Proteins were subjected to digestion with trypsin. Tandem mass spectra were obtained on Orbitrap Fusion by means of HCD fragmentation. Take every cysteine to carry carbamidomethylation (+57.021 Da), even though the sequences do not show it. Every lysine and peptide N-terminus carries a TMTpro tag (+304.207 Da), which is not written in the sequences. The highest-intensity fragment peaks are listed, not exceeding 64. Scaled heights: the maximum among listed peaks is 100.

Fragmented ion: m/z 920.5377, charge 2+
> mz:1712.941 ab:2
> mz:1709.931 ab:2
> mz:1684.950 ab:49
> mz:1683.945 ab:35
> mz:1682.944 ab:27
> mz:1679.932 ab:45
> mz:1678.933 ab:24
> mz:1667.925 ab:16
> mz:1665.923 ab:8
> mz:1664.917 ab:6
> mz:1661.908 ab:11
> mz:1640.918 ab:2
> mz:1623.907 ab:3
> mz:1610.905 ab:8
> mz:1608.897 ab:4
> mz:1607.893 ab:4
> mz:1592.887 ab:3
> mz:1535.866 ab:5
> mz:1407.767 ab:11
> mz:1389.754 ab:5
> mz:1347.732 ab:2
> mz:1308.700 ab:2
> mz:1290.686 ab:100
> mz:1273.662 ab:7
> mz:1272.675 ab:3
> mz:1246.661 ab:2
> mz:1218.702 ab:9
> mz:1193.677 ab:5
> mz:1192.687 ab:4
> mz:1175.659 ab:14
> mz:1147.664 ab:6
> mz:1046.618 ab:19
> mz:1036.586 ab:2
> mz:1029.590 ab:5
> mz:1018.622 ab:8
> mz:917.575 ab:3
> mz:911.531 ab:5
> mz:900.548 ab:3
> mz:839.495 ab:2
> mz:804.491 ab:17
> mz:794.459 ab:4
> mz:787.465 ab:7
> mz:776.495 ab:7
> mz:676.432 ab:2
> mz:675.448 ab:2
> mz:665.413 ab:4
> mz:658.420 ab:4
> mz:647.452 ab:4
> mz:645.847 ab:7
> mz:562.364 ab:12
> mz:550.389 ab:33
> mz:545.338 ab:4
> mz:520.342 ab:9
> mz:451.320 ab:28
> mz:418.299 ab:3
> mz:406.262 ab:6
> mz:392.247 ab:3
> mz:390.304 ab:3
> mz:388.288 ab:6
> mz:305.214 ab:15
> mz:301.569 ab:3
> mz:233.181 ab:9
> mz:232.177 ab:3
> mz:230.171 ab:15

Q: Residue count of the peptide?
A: Residue count: 10.

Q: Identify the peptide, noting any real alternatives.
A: TRLELEEDVK
Confidence: 0.99

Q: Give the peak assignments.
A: 305.214 [tag ion] | 406.262 [b1] | 451.320 [y1] | 545.338 [b2-NH3] | 550.389 [y2] | 562.364 [b2] | 645.847 [b8++] | 647.452 [a3] | 658.420 [b3-NH3] | 665.413 [y3] | 675.448 [b3] | 776.495 [a4] | 787.465 [b4-NH3] | 794.459 [y4] | 804.491 [b4] | 900.548 [b5-NH3] | 911.531 [prec-H2O++] | 917.575 [b5] | 1018.622 [a6] | 1029.590 [b6-NH3] | 1036.586 [y6] | 1046.618 [b6] | 1147.664 [a7] | 1175.659 [b7] | 1272.675 [b8-H2O] | 1273.662 [b8-NH3] | 1290.686 [b8] | 1389.754 [b9]

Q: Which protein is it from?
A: Integral membrane protein 2C (Itm2c, Q5PQL7), residues 112 to 121.

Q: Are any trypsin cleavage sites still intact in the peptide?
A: 1 missed, following R2.